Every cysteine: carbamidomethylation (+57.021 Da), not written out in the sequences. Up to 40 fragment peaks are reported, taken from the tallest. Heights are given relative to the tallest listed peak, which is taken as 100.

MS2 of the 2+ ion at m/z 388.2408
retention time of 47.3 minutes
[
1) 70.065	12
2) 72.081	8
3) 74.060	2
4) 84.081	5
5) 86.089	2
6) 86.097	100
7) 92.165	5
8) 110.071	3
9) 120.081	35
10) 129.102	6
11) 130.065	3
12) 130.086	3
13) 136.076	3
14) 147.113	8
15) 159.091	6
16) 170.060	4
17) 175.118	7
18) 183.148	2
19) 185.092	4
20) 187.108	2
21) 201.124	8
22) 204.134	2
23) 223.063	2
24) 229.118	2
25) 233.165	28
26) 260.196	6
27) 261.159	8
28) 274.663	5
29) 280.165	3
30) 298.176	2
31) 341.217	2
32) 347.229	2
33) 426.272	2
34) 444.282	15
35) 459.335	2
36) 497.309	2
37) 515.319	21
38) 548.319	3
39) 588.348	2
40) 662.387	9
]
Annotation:
m/z 147.113: y1 +K
m/z 260.196: y2 +I
m/z 347.229: y3 +S
m/z 444.282: y4 +P
m/z 515.319: y5 +A
m/z 662.387: y6 +F
m/z 261.159: b2 +LF
m/z 129.102: y1-H2O
m/z 130.086: y1-NH3
m/z 426.272: y4-H2O
m/z 497.309: y5-H2O
m/z 233.165: a2
m/z 185.092: internal PS
m/z 201.124: internal SI
m/z 280.165: internal PSI-H2O
m/z 298.176: internal PSI
m/z 70.065: P immonium
m/z 84.081: K-NH3 immonium
m/z 86.097: L/I immonium
m/z 120.081: F immonium
Sequences that fit:
1) LFAPSIK 99%
Modified residues: none; Precursor error: +4.0 ppm; Intensity explained: 80%; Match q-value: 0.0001; From protein: Contactin-2 (Cntn2, Q61330); Residues: 238-244; Species: Mus musculus; Measured neutral mass: 774.467 Da

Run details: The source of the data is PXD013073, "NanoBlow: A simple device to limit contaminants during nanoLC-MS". The sample derives from Mus musculus. The study tests a simple gas-curtain device (NanoBlow) that keeps contaminant ions out of the mass spectrometer inlet during nanoLC-MS. A mouse brain tryptic digest was injected repeatedly at two peptide loads to follow contaminant build-up and peptide identifications over many injections. Experimental condition: material: brain tryptic digest; dose: 100 ng peptide injected. Cleaved with trypsin. Acquisition: HCD on Q Exactive.